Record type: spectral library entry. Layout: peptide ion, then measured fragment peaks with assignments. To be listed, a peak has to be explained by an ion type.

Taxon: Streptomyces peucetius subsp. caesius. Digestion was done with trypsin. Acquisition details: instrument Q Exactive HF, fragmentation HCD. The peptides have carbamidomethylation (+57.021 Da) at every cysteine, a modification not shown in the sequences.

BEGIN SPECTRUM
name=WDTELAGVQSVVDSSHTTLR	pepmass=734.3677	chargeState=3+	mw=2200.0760
peak_mz   Abund     annotation
1015.52   100       y9+
175.12    80        y1+
159.09    79        immonium W
916.45    62        y8+
801.42    52        y7+
1201.62   49        y11+
1114.58   34        y10+
228.13    32        int AGV
1329.67   31        y12+
302.11    28        b2+
778.90    25        y15++
656.83    22        y12-NH3++
490.30    20        y4+
1312.65   19        y12-NH3+
END SPECTRUM
Assignment confidence: confident, 99%

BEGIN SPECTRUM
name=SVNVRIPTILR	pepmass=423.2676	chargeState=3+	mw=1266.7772
peak_mz   Abund     annotation
159.11    100       a2+
541.35    65        y9++
175.12    28        y1+
599.39    21        y5+
187.11    11        b2+
484.33    11        y8++
532.83    10        y9-NH3++
186.12    8         int VN-CO
370.22    7         int NVR
434.79    6         y7++
556.32    5         b5+
214.12    5         int VN
271.18    5         y2-NH3+
502.33    5         y4+
712.47    5         y6+
851.55    4         y7-NH3+
532.34    4         y9-H2O++
158.09    4         y1-NH3+
112.09    4         immonium R-NH3
288.20    3         y2+
590.88    3         y10++
183.15    3         int IP-CO
169.10    3         b2-H2O+
582.36    3         y5-NH3+
211.14    2         int IP
401.29    2         y3+
483.30    2         int NVRI
157.11    2         y1-H2O+
END SPECTRUM
Assignment confidence: confident, 99%

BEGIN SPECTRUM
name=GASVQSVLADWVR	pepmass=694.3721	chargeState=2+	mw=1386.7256
peak_mz   Abund     annotation
759.41    100       y6+
945.52    99        y8+
1073.57   71        y9+
460.27    59        y3+
646.33    59        y5+
297.16    54        b4-H2O+
198.09    54        b3-H2O+
216.10    51        b3+
858.48    45        y7+
159.11    39        int SV-CO
175.12    38        y1+
1056.55   30        y9-NH3+
575.29    27        y4+
129.07    25        b2+
187.11    21        int SV
315.17    18        b4+
1055.57   17        y9-H2O+
101.07    15        a2+
287.17    11        a4+
528.29    10        y9-H2O++
228.13    9         int VQ
274.19    8         y2+
425.22    6         b5-H2O+
742.38    6         y6-NH3+
END SPECTRUM
Assignment confidence: confident, 99%